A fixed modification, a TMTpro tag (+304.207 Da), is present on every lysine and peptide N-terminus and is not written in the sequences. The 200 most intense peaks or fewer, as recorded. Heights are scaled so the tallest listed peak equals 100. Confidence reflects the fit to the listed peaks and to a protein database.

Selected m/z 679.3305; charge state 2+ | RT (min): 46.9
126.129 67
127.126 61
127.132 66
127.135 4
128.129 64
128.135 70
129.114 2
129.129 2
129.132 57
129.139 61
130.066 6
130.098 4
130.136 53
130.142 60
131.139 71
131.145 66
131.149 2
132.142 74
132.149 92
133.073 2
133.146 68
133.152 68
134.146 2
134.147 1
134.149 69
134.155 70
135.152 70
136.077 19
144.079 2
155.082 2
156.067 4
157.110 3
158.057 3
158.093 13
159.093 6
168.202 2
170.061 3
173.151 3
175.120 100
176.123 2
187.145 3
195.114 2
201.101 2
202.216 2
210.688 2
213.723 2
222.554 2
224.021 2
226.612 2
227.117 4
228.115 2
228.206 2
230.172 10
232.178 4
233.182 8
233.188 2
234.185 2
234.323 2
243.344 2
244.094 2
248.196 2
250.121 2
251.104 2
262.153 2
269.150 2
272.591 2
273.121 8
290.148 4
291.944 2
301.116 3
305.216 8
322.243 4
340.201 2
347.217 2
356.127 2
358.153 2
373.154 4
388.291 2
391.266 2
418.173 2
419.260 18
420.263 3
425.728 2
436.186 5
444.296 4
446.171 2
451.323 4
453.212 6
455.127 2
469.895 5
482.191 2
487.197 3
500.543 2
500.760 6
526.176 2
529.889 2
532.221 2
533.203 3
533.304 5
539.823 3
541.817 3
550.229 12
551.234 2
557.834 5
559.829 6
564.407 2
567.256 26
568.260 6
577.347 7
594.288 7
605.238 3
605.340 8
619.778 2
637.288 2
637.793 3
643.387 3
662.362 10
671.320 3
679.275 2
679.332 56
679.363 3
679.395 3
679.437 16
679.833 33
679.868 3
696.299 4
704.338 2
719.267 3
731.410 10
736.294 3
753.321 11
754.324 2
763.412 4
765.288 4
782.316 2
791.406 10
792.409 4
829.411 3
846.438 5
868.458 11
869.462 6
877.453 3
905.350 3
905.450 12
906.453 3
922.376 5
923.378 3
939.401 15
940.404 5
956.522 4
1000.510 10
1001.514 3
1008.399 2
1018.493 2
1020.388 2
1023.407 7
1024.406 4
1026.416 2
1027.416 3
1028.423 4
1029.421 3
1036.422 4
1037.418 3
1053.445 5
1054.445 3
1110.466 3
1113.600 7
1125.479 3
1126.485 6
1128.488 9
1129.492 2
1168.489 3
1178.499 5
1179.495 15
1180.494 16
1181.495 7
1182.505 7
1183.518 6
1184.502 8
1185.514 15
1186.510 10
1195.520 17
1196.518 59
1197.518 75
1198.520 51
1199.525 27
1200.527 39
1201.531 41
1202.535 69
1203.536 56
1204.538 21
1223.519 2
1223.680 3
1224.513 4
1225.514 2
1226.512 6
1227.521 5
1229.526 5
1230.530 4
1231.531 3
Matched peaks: {"175.120": "y1", "290.148": "y2", "453.212": "y3", "567.256": "y4", "696.299": "y5", "753.321": "y6", "939.401": "y7", "419.260": "b1", "605.340": "b2", "662.362": "b3", "791.406": "b4", "905.450": "b5", "157.110": "y1-H2O", "158.093": "y1-NH3", "273.121": "y2-NH3", "436.186": "y3-NH3", "550.229": "y4-NH3", "736.294": "y6-NH3", "922.376": "y7-NH3", "391.266": "a1", "577.347": "a2", "763.412": "a4", "877.453": "a5", "679.332": "precursor^2", "301.116": "int(GEN)", "373.154": "int(WGE)", "487.197": "int(WGEN)", "129.114": "immonium R", "136.077": "immonium Y", "159.093": "immonium W", "305.216": "cleaved tag", "126.129": "reporter ion", "127.126": "reporter ion", "127.132": "reporter ion", "127.135": "reporter ion", "128.129": "reporter ion", "128.135": "reporter ion", "129.129": "reporter ion", "129.132": "reporter ion", "129.139": "reporter ion", "130.136": "reporter ion", "130.142": "reporter ion", "131.139": "reporter ion", "131.145": "reporter ion", "131.149": "reporter ion", "132.142": "reporter ion", "132.149": "reporter ion", "133.146": "reporter ion", "133.152": "reporter ion", "134.146": "reporter ion", "134.147": "reporter ion", "134.149": "reporter ion", "134.155": "reporter ion", "135.152": "reporter ion", "176.123": "y1 M+1", "420.263": "b1 M+1", "551.234": "y4-NH3 M+1", "568.260": "y4 M+1", "754.324": "y6 M+1", "792.409": "b4 M+1", "906.453": "b5 M+1", "923.378": "y7-NH3 M+1", "940.404": "y7 M+1"}
Peptide: NWGENYDR
ID confidence: confident
Lower-ranked matches: none found
Molecular formula: C53[13C]7H85N15[15N]2O19
Precursor error: +6.0 ppm
Explained intensity: 62%
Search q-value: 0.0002
Residues the ladder does not order: none

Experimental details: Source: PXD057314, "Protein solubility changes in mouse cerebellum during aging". The biological source of the sample is Mus musculus. Experimental condition: run type: fraction series; material: cerebellum; fraction: 54. Peptides were produced with trypsin as the protease. Instrument: Orbitrap Exploris 480, HCD.